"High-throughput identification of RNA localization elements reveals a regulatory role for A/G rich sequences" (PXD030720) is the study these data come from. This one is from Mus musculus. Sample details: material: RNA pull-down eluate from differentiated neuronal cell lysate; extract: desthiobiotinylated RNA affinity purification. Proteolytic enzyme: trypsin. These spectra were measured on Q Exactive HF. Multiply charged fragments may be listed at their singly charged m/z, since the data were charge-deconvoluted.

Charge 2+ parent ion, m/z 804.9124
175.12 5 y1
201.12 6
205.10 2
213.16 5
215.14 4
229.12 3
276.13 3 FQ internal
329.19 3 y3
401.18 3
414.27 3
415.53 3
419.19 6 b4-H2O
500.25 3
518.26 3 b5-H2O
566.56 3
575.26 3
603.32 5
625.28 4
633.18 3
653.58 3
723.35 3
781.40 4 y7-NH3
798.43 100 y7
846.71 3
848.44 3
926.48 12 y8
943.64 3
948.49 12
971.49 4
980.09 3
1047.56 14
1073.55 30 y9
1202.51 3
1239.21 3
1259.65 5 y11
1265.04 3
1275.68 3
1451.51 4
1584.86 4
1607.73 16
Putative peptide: YSVSVFQPPFQPGR, probable, 90%
Elemental formula: C76H109N19O20
Protein match: Ubiquitin carboxyl-terminal hydrolase 19 (Usp19, Q3UJD6)
Position in protein: 908-921